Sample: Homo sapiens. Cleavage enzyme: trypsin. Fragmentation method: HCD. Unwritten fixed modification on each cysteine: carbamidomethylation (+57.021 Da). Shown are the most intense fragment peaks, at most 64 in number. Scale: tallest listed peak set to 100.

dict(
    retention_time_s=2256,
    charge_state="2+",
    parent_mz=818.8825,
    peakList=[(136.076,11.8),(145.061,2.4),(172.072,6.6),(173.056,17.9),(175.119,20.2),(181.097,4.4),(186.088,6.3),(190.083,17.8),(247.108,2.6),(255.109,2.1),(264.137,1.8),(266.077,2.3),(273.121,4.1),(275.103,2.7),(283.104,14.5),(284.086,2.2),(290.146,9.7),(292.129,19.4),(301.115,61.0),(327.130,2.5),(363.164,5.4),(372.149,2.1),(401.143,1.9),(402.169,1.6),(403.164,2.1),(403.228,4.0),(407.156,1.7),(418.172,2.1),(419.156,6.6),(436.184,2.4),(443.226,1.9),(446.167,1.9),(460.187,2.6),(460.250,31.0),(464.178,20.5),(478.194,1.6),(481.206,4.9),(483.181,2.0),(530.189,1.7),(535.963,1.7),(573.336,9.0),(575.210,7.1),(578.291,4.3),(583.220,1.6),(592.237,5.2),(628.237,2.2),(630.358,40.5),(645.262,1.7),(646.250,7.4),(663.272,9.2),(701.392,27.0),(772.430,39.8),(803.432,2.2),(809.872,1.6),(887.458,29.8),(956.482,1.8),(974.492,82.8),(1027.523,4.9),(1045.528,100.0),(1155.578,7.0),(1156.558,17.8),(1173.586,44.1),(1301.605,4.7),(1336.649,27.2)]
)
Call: N[+0.9840]GQYQASDAAGLGLDR (prob. 85%) / NGQ[+0.9840]YQASDAAGLGLDR (prob. 10%)
Positional isomers that this scan does not fully resolve.
PTMs: deamidation on N1
Elemental formula: C67H105N21O27
Share of listed intensity explained: 89%
Cleavages seen: 14 of 15
Order not fixed by the main ion series: N1-G2
Fragment annotation (best match): {"136.076": "Imm-Y", "145.061": "a2", "173.056": "b2", "175.119": "y1", "186.088": "int(GQ)", "264.137": "int(QY-CO)", "273.121": "a3", "283.104": "b3-H2O", "284.086": "b3-NH3", "290.146": "y2", "292.129": "int(QY)", "301.115": "b3", "363.164": "int(YQA)", "403.228": "y3", "436.184": "a4", "443.226": "y4-NH3", "446.167": "b4-H2O", "460.250": "y4", "464.178": "b4", "573.336": "y5", "575.210": "b5-NH3", "578.291": "y12-H2O²⁺", "592.237": "b5", "630.358": "y6", "645.262": "b6-H2O", "646.250": "b6-NH3", "663.272": "b6", "701.392": "y7", "772.430": "y8", "809.872": "precursor-H2O²⁺", "887.458": "y9", "956.482": "y10-H2O", "974.492": "y10", "1027.523": "y11-H2O", "1045.528": "y11", "1155.578": "y12-H2O", "1156.558": "y12-NH3", "1173.586": "y12", "1336.649": "y13"}